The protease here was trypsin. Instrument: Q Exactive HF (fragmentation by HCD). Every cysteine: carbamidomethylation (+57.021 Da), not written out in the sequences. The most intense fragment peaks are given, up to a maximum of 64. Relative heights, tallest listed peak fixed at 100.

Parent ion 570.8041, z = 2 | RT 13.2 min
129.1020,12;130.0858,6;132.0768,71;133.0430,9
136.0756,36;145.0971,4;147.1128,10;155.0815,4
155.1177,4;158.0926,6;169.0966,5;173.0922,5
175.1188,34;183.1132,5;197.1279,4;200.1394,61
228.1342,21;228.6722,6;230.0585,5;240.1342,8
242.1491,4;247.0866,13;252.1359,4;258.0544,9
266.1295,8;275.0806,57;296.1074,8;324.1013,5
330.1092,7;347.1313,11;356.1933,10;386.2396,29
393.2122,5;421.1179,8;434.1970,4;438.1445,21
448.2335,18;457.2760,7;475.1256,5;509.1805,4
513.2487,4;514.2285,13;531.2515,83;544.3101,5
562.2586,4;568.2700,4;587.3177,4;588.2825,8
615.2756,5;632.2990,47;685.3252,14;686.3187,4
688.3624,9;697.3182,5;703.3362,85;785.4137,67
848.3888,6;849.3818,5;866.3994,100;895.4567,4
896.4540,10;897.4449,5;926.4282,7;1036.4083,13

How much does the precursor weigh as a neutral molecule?
(m/z − 1.00728) × 2 = 1139.594 Da.

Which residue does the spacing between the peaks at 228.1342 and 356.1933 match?
Gap of 128.0591 observed, consistent with residue mass 128.0586 for glutamine (Q).

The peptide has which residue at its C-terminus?
Lysine [K].

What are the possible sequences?
NIQPGSSAPAAK
Estimated probability: 99%

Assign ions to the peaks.
785.41 y9, 200.14 a2, 386.24 y4, 228.13 b2, 448.23 y10-H2O(2+), 129.10 y1-H2O, 356.19 b3, 147.11 y1, 896.45 y10-NH3, 688.36 y8, 240.13 int(APA), 457.28 y5, 130.09 y1-NH3, 544.31 y6, 393.21 y9(2+), 895.46 y10-H2O

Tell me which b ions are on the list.
b2 and b3.

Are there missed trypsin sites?
None were missed.

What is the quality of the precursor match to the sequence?
Calculation gives m/z 570.8040, hence an error of +0.1 ppm.